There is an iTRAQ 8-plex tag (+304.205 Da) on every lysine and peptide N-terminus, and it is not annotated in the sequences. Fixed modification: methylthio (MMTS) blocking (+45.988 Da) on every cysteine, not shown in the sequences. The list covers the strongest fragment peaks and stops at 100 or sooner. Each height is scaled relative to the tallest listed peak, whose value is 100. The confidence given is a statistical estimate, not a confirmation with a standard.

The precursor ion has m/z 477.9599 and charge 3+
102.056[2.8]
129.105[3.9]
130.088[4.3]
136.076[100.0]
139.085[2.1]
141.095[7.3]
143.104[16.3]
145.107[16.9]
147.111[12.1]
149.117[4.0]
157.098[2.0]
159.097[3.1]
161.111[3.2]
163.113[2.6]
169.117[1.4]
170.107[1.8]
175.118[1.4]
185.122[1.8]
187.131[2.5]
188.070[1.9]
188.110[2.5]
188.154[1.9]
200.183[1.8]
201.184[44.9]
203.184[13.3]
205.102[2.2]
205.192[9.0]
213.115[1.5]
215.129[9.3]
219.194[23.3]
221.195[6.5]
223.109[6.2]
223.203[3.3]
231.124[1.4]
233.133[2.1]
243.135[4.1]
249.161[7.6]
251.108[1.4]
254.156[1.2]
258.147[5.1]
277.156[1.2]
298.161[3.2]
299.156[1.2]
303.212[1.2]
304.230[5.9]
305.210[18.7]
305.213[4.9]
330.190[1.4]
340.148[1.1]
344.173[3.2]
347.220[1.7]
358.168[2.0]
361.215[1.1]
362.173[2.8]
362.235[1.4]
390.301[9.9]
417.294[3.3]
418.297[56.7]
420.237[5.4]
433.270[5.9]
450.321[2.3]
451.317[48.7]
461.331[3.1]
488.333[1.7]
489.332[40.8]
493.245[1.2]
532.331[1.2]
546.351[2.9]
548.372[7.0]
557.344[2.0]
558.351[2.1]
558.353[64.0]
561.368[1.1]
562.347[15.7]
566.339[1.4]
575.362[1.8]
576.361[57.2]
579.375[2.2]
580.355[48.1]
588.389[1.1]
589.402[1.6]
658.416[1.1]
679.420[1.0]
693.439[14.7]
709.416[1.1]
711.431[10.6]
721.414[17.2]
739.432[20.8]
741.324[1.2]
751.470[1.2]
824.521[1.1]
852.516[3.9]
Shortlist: {"LASYLEK": "secure"}
PTMs: only the fixed ones; Formula: C52[13C]14H110N14[15N]2O18; Monoisotopic mass: 1430.8594 Da; Precursor error: -1.1 ppm; Intensity explained: 64%; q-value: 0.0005; Measured neutral mass: 1430.858 Da; Order taken from the database: none
Fragment ions: imm Y = 136.076 | int(LE) = 243.135 | whole tag = 305.210 | y_3++ = 347.220 | a_1+ = 390.301 | b_1+ = 418.297 | y_4-NH3++ = 420.237 | y_1+ = 451.317 | a_2+ = 461.331 | b_2+ = 489.332 | a_3+ = 548.372 | b_3-H2O+ = 558.353 | y_2-H2O+ = 562.347 | b_3+ = 576.361 | y_2+ = 580.355 | y_3+ = 693.439 | a_4+ = 711.431 | b_4-H2O+ = 721.414 | b_4+ = 739.432 | a_5+ = 824.521 | b_5+ = 852.516

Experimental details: The material is from Homo sapiens. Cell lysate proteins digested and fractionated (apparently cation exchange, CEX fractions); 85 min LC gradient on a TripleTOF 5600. Recorded for this sample: strain: Calu-3; material: cells. The proteins had been digested by trypsin. MS/MS acquired on TripleTOF 5600.